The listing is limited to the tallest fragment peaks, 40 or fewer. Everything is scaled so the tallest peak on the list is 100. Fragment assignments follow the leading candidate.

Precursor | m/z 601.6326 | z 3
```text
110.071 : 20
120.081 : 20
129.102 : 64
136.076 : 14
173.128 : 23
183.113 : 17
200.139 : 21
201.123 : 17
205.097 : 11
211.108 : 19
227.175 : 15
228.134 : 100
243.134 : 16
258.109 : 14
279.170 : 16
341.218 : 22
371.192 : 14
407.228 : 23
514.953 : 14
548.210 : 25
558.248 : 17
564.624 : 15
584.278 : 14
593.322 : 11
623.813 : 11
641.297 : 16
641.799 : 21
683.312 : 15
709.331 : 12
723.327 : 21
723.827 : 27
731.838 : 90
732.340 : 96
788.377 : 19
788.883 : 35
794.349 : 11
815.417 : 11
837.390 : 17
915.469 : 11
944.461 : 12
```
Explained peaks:
* 110.071 = Imm-H
* 120.081 = Imm-F
* 136.076 = Imm-Y
* 200.139 = a2
* 211.108 = b2-NH3
* 228.134 = b2
* 341.218 = b3
* 548.210 = y4
* 683.312 = y11++
* 723.327 = y12-NH3++
* 723.827 = y12-NH3++ isotope
* 731.838 = y12++
* 732.340 = y12++ isotope
* 788.377 = y13++
* 788.883 = y13++ isotope
* 794.349 = y6
Likeliest peptide: INLPNNNTKFVHDNY, probability 0.90
Formula: C80H119N23O25; Monoisotopic mass: 1801.8747 Da; Explained intensity: 58%

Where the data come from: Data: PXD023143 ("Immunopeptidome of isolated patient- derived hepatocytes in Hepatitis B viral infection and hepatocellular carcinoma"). Source organism: Homo sapiens. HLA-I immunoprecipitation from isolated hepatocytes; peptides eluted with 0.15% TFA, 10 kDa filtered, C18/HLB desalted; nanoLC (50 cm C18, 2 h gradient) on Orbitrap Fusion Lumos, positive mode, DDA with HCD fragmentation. Proteolytic digestion was not part of the sample preparation. Recorded with HCD fragmentation (instrument: Orbitrap Fusion Lumos).